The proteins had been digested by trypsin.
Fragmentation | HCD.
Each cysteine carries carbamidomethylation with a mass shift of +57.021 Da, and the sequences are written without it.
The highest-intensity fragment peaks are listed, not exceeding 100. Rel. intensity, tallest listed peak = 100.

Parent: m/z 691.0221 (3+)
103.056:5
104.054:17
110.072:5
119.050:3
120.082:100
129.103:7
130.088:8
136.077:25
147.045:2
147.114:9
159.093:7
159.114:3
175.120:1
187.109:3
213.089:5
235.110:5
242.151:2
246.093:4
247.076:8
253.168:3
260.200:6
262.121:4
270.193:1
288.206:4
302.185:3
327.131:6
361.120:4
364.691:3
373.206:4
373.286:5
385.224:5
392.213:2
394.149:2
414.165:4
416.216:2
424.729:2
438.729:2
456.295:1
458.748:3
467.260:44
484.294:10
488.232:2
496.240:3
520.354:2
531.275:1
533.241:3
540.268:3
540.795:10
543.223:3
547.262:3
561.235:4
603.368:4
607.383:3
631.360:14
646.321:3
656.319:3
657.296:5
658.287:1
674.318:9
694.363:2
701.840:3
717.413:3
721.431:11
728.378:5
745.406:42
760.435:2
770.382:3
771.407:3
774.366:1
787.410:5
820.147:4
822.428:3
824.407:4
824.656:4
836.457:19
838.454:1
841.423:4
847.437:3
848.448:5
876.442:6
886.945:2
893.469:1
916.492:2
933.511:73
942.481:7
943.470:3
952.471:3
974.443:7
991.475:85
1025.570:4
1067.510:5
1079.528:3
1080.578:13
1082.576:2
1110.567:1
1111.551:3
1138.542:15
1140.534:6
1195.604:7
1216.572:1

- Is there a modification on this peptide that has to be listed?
  No.

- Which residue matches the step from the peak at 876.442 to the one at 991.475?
  The step is 115.033; aspartate (D) has residue mass 115.027 and matches it.

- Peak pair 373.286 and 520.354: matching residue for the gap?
  The gap amounts to 147.068; the matching residue is phenylalanine (F) at residue mass 147.068.

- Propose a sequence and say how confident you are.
  LRDVFNMDFPDNSFLLK
Estimated probability: 0.99

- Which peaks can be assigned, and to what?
  104.054 (immonium M), 120.082 (immonium F), 129.103 (y1-H2O), 130.088 (y1-NH3), 147.114 (y1), 213.089 (PD internal), 235.110 (SF internal), 246.093 (NM internal), 247.076 (MD internal), 253.168 (b2-NH3), 260.200 (y2), 262.121 (FN internal), 270.193 (b2), 327.131 (PDN internal), 361.120 (NMD internal), 364.691 (b6-NH3(2+)), 373.206 (b6(2+)), 373.286 (y3), 385.224 (b3), 394.149 (MDF internal), 414.165 (PDNS internal), 438.729 (b7(2+)), 456.295 (a4), 458.748 (y8-NH3(2+)), 467.260 (y8(2+)), 484.294 (b4), 496.240 (b8(2+)), 520.354 (y4), 540.795 (y9(2+)), 561.235 (PDNSF internal), 603.368 (a5), 607.383 (y5), 631.360 (b5), 674.318 (PDNSFL internal), 717.413 (a6), 721.431 (y6), 728.378 (b6-NH3), 745.406 (b6), 836.457 (y7), 848.448 (a7), 876.442 (b7), 916.492 (y8-NH3), 933.511 (y8), 974.443 (b8-NH3), 991.475 (b8), 1080.578 (y9), 1138.542 (b9), 1195.604 (y10)

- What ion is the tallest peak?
  The peak at m/z 120.082 belongs to immonium F, i.e. the immonium ion of phenylalanine.

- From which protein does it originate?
  1-phosphatidylinositol 4,5-bisphosphate phosphodiesterase beta-2 (PLCB2, Q00722), residues 81 to 97.